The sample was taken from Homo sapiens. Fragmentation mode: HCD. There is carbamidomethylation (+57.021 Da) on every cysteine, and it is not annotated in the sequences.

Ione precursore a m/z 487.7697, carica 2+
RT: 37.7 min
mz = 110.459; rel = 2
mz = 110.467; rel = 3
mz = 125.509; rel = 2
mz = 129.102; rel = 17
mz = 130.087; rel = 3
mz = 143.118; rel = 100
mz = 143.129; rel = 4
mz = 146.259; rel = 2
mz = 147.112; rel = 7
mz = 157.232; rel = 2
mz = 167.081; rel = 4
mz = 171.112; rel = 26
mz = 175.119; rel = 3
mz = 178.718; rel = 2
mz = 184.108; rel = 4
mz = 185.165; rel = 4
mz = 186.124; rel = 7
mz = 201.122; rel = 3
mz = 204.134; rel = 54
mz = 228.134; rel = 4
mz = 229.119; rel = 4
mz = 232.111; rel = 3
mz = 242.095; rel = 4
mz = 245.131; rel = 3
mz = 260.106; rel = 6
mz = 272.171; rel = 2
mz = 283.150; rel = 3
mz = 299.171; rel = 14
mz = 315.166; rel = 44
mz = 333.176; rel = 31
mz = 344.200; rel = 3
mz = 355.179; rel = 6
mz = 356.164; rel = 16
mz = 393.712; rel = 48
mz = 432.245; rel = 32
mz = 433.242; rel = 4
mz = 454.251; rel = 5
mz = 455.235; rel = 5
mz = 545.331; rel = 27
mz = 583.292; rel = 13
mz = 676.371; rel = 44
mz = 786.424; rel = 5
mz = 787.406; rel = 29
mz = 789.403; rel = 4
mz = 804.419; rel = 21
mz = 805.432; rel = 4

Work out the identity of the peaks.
{"147.112": "y1 +K", "204.134": "y2 +G", "333.176": "y3 +E", "432.245": "y4 +V", "545.331": "y5 +L", "676.371": "y6 +M", "804.419": "y7 +Q", "171.112": "b2 +AV", "299.171": "b3 +Q", "129.102": "y1-H2O", "130.087": "y1-NH3", "186.124": "y2-H2O", "315.166": "y3-H2O", "786.424": "y7-H2O", "787.406": "y7-NH3", "393.712": "y7-H2O 2+", "143.118": "a2", "201.122": "internal VE-CO", "228.134": "internal VQ", "229.119": "internal VE", "232.111": "internal QM-CO", "245.131": "internal ML", "260.106": "internal QM", "344.200": "internal MLV"}

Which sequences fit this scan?
  AVQMLVEGK (confident, 99%)

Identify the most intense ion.
The signal at m/z 143.118 corresponds to a2, namely the first 2 residues (AV), charge 1+, minus CO.